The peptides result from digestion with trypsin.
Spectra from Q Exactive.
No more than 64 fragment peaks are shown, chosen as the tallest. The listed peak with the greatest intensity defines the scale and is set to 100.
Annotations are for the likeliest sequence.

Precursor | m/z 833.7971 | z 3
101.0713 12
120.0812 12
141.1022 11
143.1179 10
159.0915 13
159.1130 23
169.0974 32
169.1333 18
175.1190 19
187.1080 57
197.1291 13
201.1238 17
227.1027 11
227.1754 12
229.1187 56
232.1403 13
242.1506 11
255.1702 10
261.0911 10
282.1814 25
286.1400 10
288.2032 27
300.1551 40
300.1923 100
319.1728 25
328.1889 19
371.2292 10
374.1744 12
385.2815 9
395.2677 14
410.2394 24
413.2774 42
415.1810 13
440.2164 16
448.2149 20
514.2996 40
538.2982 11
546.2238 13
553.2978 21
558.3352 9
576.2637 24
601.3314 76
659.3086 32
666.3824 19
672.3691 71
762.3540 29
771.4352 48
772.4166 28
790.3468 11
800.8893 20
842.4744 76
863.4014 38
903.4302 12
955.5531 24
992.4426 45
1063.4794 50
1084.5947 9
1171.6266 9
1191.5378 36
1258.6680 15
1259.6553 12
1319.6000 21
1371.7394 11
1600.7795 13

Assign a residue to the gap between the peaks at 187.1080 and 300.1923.
Observed difference: 113.0843. Matching residue: leucine or isoleucine (L/I). Residue mass: 113.0841.

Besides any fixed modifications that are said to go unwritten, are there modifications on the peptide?
None to report.

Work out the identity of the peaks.
159.1130 → a2
169.0974 → b2-18
169.1333 → int PV-28
175.1190 → y1
187.1080 → b2
197.1291 → int PV
201.1238 → int IS
227.1027 → int PE
227.1754 → int LL
242.1506 → int AVA
282.1814 → b3-18
288.2032 → y2
300.1923 → b3
385.2815 → a4
395.2677 → b4-18
413.2774 → b4
440.2164 → int PVNE
514.2996 → y4
553.2978 → int PVNEL
558.3352 → b5-18
601.3314 → y5
666.3824 → int PVNELI
672.3691 → y6
771.4352 → y7
842.4744 → y8
955.5531 → y9
1084.5947 → y10
1171.6266 → y11
1258.6680 → y12
1371.7394 → y13

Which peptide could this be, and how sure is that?
SVLLYPVNELISSEIAVASPELR
Confidence: 0.99

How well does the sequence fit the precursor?
Using the theoretical m/z of 833.7950, one obtains an error of +2.5 ppm.

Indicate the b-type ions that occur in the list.
b2, b3 and b4.

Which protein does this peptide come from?
Transcription-repair-coupling factor (mfd, P37474), residues 78 to 100.

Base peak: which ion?
The signal at m/z 300.1923 corresponds to b3, namely the first 3 residues (SVL), charge 1+.